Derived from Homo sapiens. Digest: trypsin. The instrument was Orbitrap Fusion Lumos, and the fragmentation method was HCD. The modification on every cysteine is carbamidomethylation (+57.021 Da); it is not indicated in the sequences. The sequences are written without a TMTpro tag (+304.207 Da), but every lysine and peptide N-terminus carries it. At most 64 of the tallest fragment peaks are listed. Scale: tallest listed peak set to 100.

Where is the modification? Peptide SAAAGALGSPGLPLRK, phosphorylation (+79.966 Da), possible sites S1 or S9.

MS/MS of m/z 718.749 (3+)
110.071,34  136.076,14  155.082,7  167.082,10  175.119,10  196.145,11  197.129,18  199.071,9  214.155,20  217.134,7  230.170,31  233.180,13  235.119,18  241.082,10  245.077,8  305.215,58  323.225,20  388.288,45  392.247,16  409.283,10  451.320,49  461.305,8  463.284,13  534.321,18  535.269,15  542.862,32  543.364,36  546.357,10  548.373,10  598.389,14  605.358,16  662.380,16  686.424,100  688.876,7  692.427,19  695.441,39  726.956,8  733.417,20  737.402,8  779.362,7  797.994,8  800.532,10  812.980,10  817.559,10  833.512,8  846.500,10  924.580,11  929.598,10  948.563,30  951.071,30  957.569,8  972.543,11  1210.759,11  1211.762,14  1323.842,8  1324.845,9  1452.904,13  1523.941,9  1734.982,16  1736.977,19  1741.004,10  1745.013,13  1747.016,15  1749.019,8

b1 at 392.247, b3 at 534.321 and b6 at 733.417 can be matched with the modification on S9, but not with it on S1. The modified site is S9, giving SAAAGALGS[Phospho]PGLPLRK.

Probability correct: 99%
Peak labels: [(451.32, "y1"), (817.56, "y4"), (409.28, "y4^2"), (542.86, "y7^2"), (392.25, "b1"), (463.28, "b2"), (534.32, "b3"), (605.36, "b4"), (662.38, "b5"), (733.42, "b6"), (846.50, "b7"), (800.53, "y4-NH3"), (1210.76, "y9-H3PO4"), (1323.84, "y10-H3PO4"), (972.54, "b9-H3PO4"), (305.22, "cleaved tag"), (543.36, "y7^2 13C"), (1211.76, "y9-H3PO4 13C"), (1324.85, "y10-H3PO4 13C")]